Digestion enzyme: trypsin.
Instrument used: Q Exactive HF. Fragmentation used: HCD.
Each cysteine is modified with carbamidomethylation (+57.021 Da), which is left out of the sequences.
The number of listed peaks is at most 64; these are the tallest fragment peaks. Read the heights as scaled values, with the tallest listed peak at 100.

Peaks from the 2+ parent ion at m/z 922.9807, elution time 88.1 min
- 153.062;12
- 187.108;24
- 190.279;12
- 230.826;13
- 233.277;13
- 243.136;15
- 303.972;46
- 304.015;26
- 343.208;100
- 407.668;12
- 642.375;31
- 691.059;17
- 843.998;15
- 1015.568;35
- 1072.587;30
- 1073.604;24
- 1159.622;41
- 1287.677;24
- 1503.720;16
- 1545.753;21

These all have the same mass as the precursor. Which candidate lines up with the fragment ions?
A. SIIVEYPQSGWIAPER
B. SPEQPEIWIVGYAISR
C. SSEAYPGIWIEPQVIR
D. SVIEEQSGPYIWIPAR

Answer: D, SVIEEQSGPYIWIPAR.

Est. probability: 99%
Assigned peaks: 343.208 -> y3; 1159.622 -> y10; 1015.568 -> y8; 642.375 -> y5; 1072.587 -> y9; 187.108 -> b2; 1287.677 -> y11; 1545.753 -> y13